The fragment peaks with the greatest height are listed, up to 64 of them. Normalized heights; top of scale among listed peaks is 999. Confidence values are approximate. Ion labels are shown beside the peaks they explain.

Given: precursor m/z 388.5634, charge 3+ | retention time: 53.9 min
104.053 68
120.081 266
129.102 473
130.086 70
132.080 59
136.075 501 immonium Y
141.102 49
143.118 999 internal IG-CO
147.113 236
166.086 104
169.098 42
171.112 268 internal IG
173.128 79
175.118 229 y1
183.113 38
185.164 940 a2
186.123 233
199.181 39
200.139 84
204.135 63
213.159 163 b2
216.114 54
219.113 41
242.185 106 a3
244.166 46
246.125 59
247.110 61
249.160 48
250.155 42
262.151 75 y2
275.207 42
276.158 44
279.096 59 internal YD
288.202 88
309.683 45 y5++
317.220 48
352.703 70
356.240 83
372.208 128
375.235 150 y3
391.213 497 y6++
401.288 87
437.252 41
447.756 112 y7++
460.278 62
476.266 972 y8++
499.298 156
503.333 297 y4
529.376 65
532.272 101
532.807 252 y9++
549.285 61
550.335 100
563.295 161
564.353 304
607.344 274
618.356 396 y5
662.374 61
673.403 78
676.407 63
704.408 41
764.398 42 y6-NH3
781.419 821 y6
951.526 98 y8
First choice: VIGIYDKLSR
Conf.: firm
Chemical formula: C53H90N14O15; Theoretical neutral mass: 1162.6710 Da; Precursor error: -2.3 ppm; Share of listed intensity explained: 61%; Bonds covered: 9 of 9; Neutral mass: 1162.668 Da

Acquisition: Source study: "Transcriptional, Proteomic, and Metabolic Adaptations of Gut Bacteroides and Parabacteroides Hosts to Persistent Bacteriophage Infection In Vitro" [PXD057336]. Protease for the digest: trypsin. Run on Orbitrap Exploris 480, fragmented with HCD.